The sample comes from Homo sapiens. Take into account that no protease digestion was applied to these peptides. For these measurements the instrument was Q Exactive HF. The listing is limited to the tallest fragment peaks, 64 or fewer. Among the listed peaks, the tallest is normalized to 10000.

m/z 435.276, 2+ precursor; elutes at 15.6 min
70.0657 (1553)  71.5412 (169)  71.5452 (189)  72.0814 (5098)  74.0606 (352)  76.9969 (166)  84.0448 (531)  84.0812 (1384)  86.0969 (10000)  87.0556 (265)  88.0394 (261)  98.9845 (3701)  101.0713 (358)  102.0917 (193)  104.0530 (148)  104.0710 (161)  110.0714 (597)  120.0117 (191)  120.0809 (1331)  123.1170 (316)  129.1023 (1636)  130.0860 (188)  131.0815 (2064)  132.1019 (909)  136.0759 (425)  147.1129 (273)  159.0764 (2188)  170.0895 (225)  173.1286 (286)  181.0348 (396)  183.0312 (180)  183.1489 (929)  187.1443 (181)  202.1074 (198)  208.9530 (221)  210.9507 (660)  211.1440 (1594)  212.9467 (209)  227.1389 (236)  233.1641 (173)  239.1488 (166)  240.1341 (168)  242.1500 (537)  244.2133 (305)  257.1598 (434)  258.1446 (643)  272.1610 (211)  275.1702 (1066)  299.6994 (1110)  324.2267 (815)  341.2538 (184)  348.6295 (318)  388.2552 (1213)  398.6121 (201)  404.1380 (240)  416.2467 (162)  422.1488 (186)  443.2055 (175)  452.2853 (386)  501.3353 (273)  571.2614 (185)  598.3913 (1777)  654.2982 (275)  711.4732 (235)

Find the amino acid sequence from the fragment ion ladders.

The precursor, m/z 435.276 with charge state 2+, has neutral mass 868.537 Da.

Starting from water plus a proton (19.018), the y series reads from the C-terminus:
y1 147.1129: +128.0951 = K
y2 275.1702: +128.0573 = Q
y3 388.2552: +113.0850 = L/I
y4 501.3353: +113.0801 = L/I
y5 598.3913: +97.0560 = P
y6 711.4732: +113.0819 = L/I
From the end of the y ladder to the whole peptide (MH+): 158.07 = maybe A + S, or G + T; order not shown

b series, read from the N-terminus, beginning at a proton (1.007):
b2 159.0764: +158.0691 = maybe A + S, or G + T; order not shown
b3 272.1610: +113.0846 = L/I

Together the steps give [158.0691 Da]LPLLQK, with each open stretch written as its mass. Read L as L or I.

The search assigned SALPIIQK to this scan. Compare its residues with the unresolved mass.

158.0691 = SA (calculated 158.069)
Total: 868.538 Da calculated, 868.537 Da from the precursor.

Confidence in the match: 99%
Ion assignments: 70.0657 (imm(P)), 84.0448 (imm(Q-NH3)), 84.0812 (imm(K-NH3)), 86.0969 (imm(L/I)), 101.0713 (imm(Q)), 129.1023 (y(1)-H2O), 130.0860 (y(1)-NH3), 131.0815 (a(2)), 147.1129 (y(1)), 159.0764 (b(2)), 183.1489 (int(LP-CO)), 211.1440 (int(LP)), 242.1500 (int(IQ)), 257.1598 (y(2)-H2O), 258.1446 (y(2)-NH3), 272.1610 (b(3)), 275.1702 (y(2)), 299.6994 (y(5)++), 324.2267 (int(LPI)), 388.2552 (y(3)), 452.2853 (int(PIIQ)), 501.3353 (y(4)), 598.3913 (y(5)), 711.4732 (y(6))